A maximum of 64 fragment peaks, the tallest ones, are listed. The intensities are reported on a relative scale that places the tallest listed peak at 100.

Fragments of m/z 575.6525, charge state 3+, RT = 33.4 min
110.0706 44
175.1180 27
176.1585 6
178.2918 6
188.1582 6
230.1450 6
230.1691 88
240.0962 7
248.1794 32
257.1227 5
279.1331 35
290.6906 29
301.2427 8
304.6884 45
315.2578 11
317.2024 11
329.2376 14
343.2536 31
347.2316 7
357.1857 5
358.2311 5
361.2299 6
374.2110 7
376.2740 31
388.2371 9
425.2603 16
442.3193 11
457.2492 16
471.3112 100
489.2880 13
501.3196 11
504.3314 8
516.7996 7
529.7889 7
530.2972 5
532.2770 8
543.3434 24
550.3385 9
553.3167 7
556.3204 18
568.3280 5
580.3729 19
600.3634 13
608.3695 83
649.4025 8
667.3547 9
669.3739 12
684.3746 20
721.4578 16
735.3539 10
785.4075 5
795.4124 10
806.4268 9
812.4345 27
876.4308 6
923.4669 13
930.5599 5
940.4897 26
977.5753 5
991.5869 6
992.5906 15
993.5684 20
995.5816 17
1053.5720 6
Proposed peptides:
1. [TMT6plex]-LQHIQQQVM[Oxidation]AQR 99%
Mods: a TMT 6/10/11-plex tag on the N-terminus and oxidation on M9; Chemical formula: C70[13C]4H126N23[15N]O21S; Calculated mass: 1723.9355 Da; Error: +0.1 ppm; Matched intensity: 59%; Cleavages seen: 9 of 11; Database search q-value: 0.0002; Protein: Transcription intermediary factor 1-alpha (Trim24, Q64127); Precursor neutral mass: 1723.936 Da; Order taken from the database: V8-M9, A10-Q11
Annotated peaks: y1 +R (175.1180), y3 +AQ (374.2110), y7 (876.4308), b1 +[TMT6plex]-L (343.2536), b2 +Q (471.3112), b3 +H (608.3695), b3(2+) (304.6884), b4 +I (721.4578), b4(2+) (361.2299), b5(2+) +Q (425.2603), b6 +Q (977.5753), b6(2+) (489.2880), b7(2+) +Q (553.3167), y3-NH3 (357.1857), y4-CH4SO (457.2492), y5-CH4SO (556.3204), y6-CH4SO (684.3746), y7-CH4SO (812.4345), y8-CH4SO (940.4897), y9-CH4SO (1053.5720), a1 (315.2578), a3 (580.3729), int(QQ) (257.1227), imm(H) (110.0706), whole tag (230.1691)

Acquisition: Species in the dataset: Homo sapiens and Mus musculus. Digested with trypsin. Tandem mass spectra were obtained by HCD.